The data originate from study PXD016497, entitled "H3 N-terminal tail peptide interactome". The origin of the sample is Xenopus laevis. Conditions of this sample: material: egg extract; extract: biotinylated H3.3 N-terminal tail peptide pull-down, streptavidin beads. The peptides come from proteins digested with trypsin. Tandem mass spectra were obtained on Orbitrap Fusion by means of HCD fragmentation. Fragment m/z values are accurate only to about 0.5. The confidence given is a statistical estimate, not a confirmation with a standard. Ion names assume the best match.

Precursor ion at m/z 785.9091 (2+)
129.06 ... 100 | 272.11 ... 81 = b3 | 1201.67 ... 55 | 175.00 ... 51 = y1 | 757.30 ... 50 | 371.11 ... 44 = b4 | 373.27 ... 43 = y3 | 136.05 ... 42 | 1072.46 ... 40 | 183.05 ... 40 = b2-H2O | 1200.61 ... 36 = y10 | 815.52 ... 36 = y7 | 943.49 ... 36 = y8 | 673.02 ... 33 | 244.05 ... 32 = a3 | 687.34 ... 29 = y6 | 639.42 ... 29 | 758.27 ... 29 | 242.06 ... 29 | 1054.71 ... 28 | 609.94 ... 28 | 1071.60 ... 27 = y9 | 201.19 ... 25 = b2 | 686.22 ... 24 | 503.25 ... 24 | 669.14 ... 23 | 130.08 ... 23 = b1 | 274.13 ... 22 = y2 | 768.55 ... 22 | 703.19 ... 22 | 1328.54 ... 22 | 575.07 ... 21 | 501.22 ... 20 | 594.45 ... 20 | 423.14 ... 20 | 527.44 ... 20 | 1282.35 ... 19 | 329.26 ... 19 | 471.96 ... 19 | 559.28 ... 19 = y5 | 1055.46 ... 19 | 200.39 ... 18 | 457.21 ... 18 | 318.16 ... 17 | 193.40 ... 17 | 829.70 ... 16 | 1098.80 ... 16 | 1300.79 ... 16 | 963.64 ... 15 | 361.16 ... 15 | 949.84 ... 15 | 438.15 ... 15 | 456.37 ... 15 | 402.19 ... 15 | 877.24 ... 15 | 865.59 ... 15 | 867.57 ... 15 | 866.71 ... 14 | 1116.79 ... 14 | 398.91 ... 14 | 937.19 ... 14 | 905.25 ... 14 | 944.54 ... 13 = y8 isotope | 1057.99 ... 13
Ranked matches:
  [+42.0106]-SAAVEQQQQSVVVR | 90%
Calculated mass: 1569.8111 Da
Precursor error: -4.7 ppm
Protein: Perilipin (plin2.S, A0A8J0TRN6)
Organism: Xenopus laevis